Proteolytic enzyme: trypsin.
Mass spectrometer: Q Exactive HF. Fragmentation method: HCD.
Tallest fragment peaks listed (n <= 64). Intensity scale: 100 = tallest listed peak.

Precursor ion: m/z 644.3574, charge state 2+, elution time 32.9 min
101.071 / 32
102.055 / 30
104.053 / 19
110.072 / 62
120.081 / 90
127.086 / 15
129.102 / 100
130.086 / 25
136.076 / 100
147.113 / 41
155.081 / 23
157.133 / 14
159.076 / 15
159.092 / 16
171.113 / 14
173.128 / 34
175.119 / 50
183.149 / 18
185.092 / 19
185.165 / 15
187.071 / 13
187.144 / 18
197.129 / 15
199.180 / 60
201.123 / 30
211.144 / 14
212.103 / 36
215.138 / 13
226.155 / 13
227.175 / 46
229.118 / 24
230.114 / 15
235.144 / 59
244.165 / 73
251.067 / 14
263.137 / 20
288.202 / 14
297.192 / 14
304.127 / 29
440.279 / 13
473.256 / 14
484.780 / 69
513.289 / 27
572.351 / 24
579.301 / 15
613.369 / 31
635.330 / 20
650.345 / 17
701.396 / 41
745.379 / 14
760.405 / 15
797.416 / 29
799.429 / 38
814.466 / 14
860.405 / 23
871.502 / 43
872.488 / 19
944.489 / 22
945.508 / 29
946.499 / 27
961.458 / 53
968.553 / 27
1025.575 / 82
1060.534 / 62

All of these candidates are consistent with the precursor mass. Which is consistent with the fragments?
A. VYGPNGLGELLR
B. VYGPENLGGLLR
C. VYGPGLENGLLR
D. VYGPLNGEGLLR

Choose C, VYGPGLENGLLR. Tally of matched b and y ions: 8 for A, 8 for B, 11 for C and 8 for D.

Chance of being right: 99%
Fragment assignments: imm. E 102.06, imm. Y 136.08, y(1)+ 175.12, GPG internal 212.10, a(2)+ 235.14, b(2)+ 263.14, y(2)+ 288.20, y(9)++ 484.78, y(10)++ 513.29, y(5)+ 572.35, y(6)+ 701.40, y(7)+ 814.47, y(8)+ 871.50, y(9)+ 968.55, y(10)+ 1025.58